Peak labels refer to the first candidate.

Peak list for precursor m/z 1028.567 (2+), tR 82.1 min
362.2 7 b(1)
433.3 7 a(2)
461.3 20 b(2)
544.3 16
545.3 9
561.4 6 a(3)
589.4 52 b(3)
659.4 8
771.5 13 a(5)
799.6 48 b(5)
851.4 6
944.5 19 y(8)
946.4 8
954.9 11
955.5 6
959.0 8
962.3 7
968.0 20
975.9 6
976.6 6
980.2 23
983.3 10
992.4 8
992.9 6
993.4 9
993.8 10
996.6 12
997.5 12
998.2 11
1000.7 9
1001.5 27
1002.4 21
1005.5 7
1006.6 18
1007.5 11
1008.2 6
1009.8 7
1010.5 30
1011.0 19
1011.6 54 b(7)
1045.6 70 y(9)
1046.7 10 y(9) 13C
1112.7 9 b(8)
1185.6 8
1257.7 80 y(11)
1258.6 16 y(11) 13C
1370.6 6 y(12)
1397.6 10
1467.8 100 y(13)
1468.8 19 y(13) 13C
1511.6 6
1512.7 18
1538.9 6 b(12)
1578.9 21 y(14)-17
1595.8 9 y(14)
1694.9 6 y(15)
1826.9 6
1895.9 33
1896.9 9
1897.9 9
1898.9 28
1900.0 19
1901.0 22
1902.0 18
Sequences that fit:
* [+304.2071]-GVQPLPDTPSLEELTR	99%
Mods: a TMTpro tag on the N-terminus | Theoretical neutral mass: 2055.1173 Da | Source protein: VWFA domain-containing protein (KY5_2877c, A0A291Q8T5) | Position in protein: 478-493 | Protein's organism: Streptomyces formicae | Order taken from the database: P6-D7, P9-E12, E13-R16

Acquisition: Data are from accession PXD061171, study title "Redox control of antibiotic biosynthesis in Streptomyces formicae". The sample was taken from Streptomyces formicae. Experimental condition: material: whole-cell biomass; medium: SFM agar; time: 5 days growth. The protease used was trypsin. The peptide ions were fragmented by CID; the mass spectrometer was Orbitrap Eclipse. Fragment m/z values are accurate only to about 0.5.